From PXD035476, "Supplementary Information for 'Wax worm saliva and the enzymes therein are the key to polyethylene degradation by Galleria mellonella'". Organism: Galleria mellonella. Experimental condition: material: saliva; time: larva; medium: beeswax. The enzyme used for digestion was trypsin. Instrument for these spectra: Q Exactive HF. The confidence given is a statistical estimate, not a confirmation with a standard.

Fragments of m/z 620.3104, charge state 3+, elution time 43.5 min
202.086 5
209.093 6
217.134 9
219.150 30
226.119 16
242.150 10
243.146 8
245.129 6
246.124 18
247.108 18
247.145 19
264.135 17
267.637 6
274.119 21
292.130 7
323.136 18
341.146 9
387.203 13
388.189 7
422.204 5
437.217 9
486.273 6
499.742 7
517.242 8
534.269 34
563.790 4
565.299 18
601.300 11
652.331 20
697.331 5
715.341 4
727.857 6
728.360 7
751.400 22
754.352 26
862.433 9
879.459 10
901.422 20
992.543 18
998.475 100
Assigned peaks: 217.134 int(PF-CO), 243.146 int(NK), 245.129 int(PF), 264.135 a2, 267.637 y4(2+), 274.119 b2-H2O, 292.130 b2, 387.203 b3-H2O, 388.189 b3-NH3, 437.217 y3, 486.273 b4-H2O, 499.742 y8(2+), 517.242 y4-NH3, 534.269 y4, 563.790 y9(2+), 601.300 b5-H2O, 697.331 y5, 715.341 b6-H2O, 727.857 y12(2+), 728.360 y12(2+) iso1, 754.352 y6, 901.422 y7, 998.475 y8
Peptide: QYIVDNKPFGYPFDR (confidence 99%)
Modified residues: none; Calculated mass: 1857.9050 Da; Backbone bonds with an ion: 9 of 14; Protein: Arylphorin (LOC113516268, Q24995); Protein positions: 646-660; Measured neutral mass: 1857.909 Da